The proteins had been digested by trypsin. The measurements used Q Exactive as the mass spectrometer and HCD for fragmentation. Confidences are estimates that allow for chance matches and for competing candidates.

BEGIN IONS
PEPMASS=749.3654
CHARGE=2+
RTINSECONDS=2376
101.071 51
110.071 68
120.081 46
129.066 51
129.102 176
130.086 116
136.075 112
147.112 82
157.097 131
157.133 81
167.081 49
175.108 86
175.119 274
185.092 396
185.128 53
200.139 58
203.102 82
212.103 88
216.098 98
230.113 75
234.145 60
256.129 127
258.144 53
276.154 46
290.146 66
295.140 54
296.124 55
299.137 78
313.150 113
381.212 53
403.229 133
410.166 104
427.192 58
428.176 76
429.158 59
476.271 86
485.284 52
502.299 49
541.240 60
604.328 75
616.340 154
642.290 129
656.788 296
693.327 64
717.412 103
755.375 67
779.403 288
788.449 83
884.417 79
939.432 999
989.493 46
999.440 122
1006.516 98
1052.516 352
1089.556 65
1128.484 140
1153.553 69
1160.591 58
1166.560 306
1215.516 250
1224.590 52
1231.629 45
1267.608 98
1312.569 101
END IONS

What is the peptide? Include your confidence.
TTAAM[+15.9949]W[+31.9898]ALQTVEK
Est. probability: 90%

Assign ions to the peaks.
101.071 (imm. Q); 129.102 (y1-H2O); 130.086 (y1-NH3); 147.112 (y1); 175.108 (a2); 185.092 (b2-H2O); 203.102 (b2); 256.129 (b3-H2O); 258.144 (y2-H2O); 276.154 (y2); 476.271 (y4); 604.328 (y5); 717.412 (y6); 788.449 (y7); 989.493 (y8-NH3); 1006.516 (y8); 1089.556 (y9-CH4SO); 1153.553 (y9); 1160.591 (y10-CH4SO); 1224.590 (y10); 1231.629 (y11-CH4SO)
Probable co-eluting peptide: GATTNIC[+57.0215]YNVLDR/2 at m/z 748.86, with 129.066 (b2); 175.119 (y1); 230.113 (b3); 290.146 (y2); 403.229 (y3); 502.299 (y4); 616.340 (y5); 779.403 (y6); 939.432 (y7); 1052.516 (y8); 1166.560 (y9); 1267.608 (y10)